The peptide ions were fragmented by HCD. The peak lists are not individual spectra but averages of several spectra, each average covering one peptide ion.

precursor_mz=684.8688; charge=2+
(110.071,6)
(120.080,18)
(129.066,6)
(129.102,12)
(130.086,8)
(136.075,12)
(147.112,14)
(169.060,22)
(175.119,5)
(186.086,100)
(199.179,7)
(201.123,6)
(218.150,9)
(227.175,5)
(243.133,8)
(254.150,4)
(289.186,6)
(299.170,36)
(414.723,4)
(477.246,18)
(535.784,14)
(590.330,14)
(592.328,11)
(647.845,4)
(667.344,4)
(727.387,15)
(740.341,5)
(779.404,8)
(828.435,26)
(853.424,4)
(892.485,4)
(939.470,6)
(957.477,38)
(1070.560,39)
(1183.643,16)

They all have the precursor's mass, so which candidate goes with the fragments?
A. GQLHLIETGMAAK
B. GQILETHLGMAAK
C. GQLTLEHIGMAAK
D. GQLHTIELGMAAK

B

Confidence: 99%
Annotation: {"y1": 147.112, "y2": 218.150, "y3": 289.186, "y5": 477.246, "y6": 590.330, "y7": 727.387, "y8": 828.435, "y8(2+)": 414.723, "y9": 957.477, "y10": 1070.560, "y10(2+)": 535.784, "y11": 1183.643, "y11(2+)": 592.328, "b2": 186.086, "b3": 299.170, "b7": 779.404, "b8": 892.485, "y1-18": 129.102, "y1-17": 130.086, "y2-17": 201.123, "y9-18": 939.470, "y12-17(2+)": 647.845, "b2-17": 169.060, "internal IL-28": 199.179, "internal IL": 227.175, "internal LE": 243.133, "Imm-H": 110.071}